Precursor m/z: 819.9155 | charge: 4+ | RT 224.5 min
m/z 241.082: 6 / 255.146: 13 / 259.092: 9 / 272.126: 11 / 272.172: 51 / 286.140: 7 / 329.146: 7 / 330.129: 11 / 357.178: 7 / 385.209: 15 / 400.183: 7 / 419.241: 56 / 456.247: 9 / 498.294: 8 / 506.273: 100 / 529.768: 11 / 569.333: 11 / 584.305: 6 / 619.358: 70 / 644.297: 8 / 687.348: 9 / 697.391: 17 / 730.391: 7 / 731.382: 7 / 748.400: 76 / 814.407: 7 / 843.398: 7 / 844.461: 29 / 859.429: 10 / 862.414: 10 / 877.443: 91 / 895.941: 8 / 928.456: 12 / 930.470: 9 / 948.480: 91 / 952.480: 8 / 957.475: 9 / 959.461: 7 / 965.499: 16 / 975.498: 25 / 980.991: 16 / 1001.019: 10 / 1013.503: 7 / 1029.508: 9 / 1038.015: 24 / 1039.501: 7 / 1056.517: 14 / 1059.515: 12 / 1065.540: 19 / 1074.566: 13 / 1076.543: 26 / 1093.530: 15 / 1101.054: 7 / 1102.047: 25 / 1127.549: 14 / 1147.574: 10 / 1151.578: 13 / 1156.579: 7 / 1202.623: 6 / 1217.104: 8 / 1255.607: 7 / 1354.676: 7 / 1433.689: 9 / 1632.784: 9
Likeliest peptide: IVGDLAQFMVQNGLSRAEAEAQAEELSFPR, 99%
Molecular formula: C142H226N40O47S
Precursor error: +2.6 ppm
Explained intensity: 86%
Cleavages seen: 22 of 29
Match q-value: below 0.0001
Observed mass: 3275.633 Da
Annotated peaks: 241.082 = int EE-H2O; 255.146 = y2-NH3; 259.092 = int EE; 272.126 = int VGD; 272.172 = y2; 286.140 = int GDL; 329.146 = int EAQ; 330.129 = int EAE; 357.178 = int GDLA; 385.209 = b4; 400.183 = int AEAQ; 419.241 = y3; 498.294 = b5; 506.273 = y4; 529.768 = y9-H2O^2+; 569.333 = b6; 619.358 = y5; 697.391 = b7; 730.391 = y6-H2O; 748.400 = y6; 844.461 = b8; 859.429 = y7-H2O; 877.443 = y7; 895.941 = y16^2+; 930.470 = y8-H2O; 948.480 = y8; 952.480 = y17^2+; 965.499 = b18^2+; 975.498 = b9; 980.991 = y18^2+; 1001.019 = b19^2+; 1029.508 = y19-NH3^2+; 1038.015 = y19^2+; 1059.515 = y9-NH3; 1065.540 = b20^2+; 1074.566 = b10; 1076.543 = y9; 1093.530 = y20-NH3^2+; 1101.054 = b21^2+; 1102.047 = y20^2+; 1147.574 = y10; 1151.578 = y21^2+; 1156.579 = b22-NH3^2+; 1202.623 = b11; 1217.104 = y22^2+

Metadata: The sample comes from Mus musculus. Recorded for this sample: material: primary hepatocytes; genotype: liver-specific Cluh knockout. The protease used was trypsin. The fragmentation method was HCD, and the measurements were made on Q Exactive.